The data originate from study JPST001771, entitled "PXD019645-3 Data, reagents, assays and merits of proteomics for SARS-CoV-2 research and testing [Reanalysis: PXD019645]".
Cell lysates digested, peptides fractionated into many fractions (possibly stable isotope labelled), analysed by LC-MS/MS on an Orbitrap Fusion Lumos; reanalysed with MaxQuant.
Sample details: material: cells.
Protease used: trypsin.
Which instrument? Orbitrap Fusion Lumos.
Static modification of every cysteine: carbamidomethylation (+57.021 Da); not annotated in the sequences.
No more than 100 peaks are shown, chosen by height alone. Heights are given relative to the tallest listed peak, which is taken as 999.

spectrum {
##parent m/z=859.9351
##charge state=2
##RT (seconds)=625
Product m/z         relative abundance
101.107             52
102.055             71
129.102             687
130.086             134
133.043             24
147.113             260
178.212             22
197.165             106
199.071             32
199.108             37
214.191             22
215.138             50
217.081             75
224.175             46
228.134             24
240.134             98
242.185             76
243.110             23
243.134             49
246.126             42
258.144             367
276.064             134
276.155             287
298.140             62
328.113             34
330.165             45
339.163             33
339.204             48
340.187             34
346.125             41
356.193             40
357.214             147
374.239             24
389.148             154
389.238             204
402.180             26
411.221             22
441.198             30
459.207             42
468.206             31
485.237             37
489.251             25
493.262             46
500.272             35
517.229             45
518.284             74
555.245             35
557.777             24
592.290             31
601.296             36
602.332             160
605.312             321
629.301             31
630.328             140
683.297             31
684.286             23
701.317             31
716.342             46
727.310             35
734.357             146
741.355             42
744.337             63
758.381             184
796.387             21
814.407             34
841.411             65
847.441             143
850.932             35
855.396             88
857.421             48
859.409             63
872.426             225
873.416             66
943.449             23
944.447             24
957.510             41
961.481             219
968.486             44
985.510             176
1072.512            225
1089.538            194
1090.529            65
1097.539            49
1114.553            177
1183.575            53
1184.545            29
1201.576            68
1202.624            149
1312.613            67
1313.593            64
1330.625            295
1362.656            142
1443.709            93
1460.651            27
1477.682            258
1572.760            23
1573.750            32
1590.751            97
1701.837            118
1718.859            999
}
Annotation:
ion	m/z
y1 +K	147.113
y2 +E	276.155
y3 +I	389.238
y4 +E	518.284
y5 +S	605.312
y6 +E	734.357
y7 +L	847.441
y8 +N	961.481
y9 +Q	1089.538
y10 +I	1202.624
y11 +C	1362.656
y12 +D	1477.682
y13 +L	1590.751
b2 +KL	242.185
b3 +D	357.214
b5 +CI	630.328
b6 +Q	758.381
b7 +N	872.426
b8 +L	985.510
b8 2+	493.262
b9 +E	1114.553
b9 2+	557.777
b10 +S	1201.576
b10 2+	601.296
b11 +E	1330.625
b12 +I	1443.709
b13 +E	1572.760
y1-H2O	129.102
y1-NH3	130.086
y2-H2O	258.144
y4-H2O	500.272
y6-H2O	716.342
y8-NH3	944.447
y9-NH3	1072.512
y12-NH3	1460.651
y13-NH3	1573.750
b2-H2O	224.175
b3-H2O	339.204
b3-NH3	340.187
b6-NH3	741.355
b7-NH3	855.396
b8-NH3	968.486
b9-NH3	1097.539
b10-H2O	1183.575
b10-NH3	1184.545
b10-H2O 2+	592.290
b11-H2O	1312.613
b11-NH3	1313.593
a1	101.107
a2	214.191
a5	602.332
a8	957.510
prec-H2O 2+	850.932
prec	1718.859
int. ES-H2O	199.071
int. LE-CO	215.138
int. ES	217.081
int. NL	228.134
int. QN	243.110
int. LE	243.134
int. DC	276.064
int. ESE-H2O	328.113
int. LES	330.165
int. ESE	346.125
int. IQN	356.193
int. LDC	389.148
int. CIQ	402.180
int. LESE	459.207
int. QNLE	485.237
imm(E)	102.055
imm(C(cam))	133.043
Sequence: KLDCIQNLESEIEK, 99%
Modifications: only the fixed ones | Theoretical neutral mass: 1717.8557 Da | Precursor mass error: -0.0 ppm | Matched intensity: 87% | Bonds covered: 13 of 13 | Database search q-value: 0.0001 | Order not shown by the fragments: none